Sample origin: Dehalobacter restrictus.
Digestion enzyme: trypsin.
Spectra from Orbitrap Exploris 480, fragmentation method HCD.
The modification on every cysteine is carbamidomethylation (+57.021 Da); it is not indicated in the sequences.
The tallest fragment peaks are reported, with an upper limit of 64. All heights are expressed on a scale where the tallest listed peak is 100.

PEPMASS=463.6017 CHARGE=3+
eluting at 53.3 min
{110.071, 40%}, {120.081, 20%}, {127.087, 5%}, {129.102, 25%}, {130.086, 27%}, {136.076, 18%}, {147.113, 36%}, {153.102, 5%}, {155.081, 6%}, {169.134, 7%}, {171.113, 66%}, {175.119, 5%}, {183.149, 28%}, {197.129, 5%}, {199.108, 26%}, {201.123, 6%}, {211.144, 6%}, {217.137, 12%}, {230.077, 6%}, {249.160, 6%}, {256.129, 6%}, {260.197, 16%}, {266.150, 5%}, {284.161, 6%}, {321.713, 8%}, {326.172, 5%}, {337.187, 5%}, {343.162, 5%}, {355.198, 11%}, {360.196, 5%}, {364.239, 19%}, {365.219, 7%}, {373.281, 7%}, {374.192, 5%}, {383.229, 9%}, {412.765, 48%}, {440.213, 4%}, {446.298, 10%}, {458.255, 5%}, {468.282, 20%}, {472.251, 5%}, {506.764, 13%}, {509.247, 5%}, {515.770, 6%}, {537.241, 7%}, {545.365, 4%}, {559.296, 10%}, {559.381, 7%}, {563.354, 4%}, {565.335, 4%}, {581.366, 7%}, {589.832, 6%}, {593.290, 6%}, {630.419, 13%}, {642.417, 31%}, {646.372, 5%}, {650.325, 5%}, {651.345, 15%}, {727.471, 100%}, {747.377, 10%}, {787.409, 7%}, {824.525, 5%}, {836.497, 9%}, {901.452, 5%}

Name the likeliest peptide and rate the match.
PLDNLGHPVSVIK
Confidence in the match: 99%

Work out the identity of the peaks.
imm H at 110.07, y1-H2O at 129.10, y1-NH3 at 130.09, y1 at 147.11, a2 at 183.15, b2 at 211.14, y2 at 260.20, internal PVS-H2O at 266.15, internal PVS at 284.16, y6²⁺ at 321.71, b3 at 326.17, internal LDN at 343.16, b7²⁺ at 374.19, internal PVSV at 383.23, b4 at 440.21, y4 at 446.30, b9²⁺ at 472.25, b10-H2O²⁺ at 506.76, b10²⁺ at 515.77, y5 at 545.37, y11²⁺ at 589.83, b6-NH3 at 593.29, y6 at 642.42, y12²⁺ at 646.37, b7 at 747.38, y8 at 836.50

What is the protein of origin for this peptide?
Aminotransferase class I/II-fold pyridoxal phosphate-dependent enzyme (GQ588_01810, A0A857DE10), residues 58 to 70.

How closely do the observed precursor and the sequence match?
m/z calculated: 463.6014. Resulting error: +0.7 ppm.

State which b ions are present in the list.
b2, b3, b4, b7, b9 and b10.

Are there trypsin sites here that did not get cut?
Missed cleavages: none.